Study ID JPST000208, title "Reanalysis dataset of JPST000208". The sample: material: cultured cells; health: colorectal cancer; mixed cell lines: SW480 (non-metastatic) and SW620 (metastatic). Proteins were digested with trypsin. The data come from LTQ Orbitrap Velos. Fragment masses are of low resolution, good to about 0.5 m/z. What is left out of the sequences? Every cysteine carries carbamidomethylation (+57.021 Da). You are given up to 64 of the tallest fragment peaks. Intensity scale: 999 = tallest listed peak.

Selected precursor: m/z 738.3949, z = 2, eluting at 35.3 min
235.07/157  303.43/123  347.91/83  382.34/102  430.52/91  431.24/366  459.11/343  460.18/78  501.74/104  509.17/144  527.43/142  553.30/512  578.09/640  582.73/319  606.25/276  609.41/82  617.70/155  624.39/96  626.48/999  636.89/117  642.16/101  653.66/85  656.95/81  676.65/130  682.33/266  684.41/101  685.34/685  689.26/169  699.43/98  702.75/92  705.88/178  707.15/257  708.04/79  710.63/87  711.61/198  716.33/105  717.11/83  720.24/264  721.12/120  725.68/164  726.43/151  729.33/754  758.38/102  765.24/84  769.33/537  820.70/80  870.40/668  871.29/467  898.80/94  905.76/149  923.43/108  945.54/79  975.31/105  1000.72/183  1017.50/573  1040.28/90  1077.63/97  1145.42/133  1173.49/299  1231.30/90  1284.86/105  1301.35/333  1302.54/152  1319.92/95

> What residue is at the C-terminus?
R (arginine).

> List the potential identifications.
#1 [Gln->pyro-Glu]-QLPHFTSEHIKR - 0.99

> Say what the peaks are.
y10^2+ 626.48; precursor-H2O^2+ 729.33; y7 870.40; y8 1017.50; y6 769.33; y4 553.30; y7 iso1 871.29; b4 459.11; b10 1173.49; b5 606.25; y5 682.33; b6 707.15; b6-H2O 689.26; y8^2+ 509.17; b8 923.43; b6 iso1 708.04; b4 iso1 460.18

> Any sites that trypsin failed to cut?
Missed cleavage count: 1; located after K11.

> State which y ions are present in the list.
y4, y5, y6, y7, y8 and y10.